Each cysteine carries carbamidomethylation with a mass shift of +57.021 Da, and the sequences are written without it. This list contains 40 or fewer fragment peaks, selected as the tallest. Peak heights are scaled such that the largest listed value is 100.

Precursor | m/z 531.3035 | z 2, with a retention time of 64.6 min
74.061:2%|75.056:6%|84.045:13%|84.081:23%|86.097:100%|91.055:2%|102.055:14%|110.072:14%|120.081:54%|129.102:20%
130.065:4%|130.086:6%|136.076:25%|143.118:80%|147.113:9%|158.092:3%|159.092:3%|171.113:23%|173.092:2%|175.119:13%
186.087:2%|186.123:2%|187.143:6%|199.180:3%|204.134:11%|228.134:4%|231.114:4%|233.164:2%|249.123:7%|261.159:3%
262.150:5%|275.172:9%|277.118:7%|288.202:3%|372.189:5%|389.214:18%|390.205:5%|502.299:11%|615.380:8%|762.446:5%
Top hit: GIEFLINAGK [very strong, 99%]
Theoretical neutral mass: 1060.5917 Da
Error: +0.7 ppm
Explained intensity: 82%
Bonds covered: 8 of 9
Precursor neutral mass: 1060.592 Da
Order taken from the database: G1-I2
Peak identities: 86.097 is imm(L/I); 143.118 is a2; 120.081 is imm(F); 84.081 is imm(K-NH3); 171.113 is b2; 129.102 is y1-H2O; 389.214 is y4; 102.055 is imm(E); 84.045 is imm(E-H2O); 204.134 is y2; 502.299 is y5; 147.113 is y1; 275.172 is y3; 615.380 is y6; 249.123 is int(EF-CO); 277.118 is int(EF); 130.086 is y1-NH3; 372.189 is y4-NH3; 762.446 is y7; 228.134 is int(IN); 261.159 is int(FL); 158.092 is int(NA-CO); 233.164 is int(FL-CO); 186.123 is y2-H2O; 186.087 is int(NA)

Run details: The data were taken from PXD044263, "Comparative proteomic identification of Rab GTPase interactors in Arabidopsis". Origin (species): Arabidopsis thaliana. Liquid-grown seedling roots treated with NAA; DTSSP crosslinking, microsome solubilisation in CHAPS, anti-GFP magnetic bead co-IP; short SDS-PAGE, in-gel trypsin digestion; C18 nanoLC 60 min gradient, Q Exactive HF, top-12 HCD. Peptides were produced with trypsin as the protease.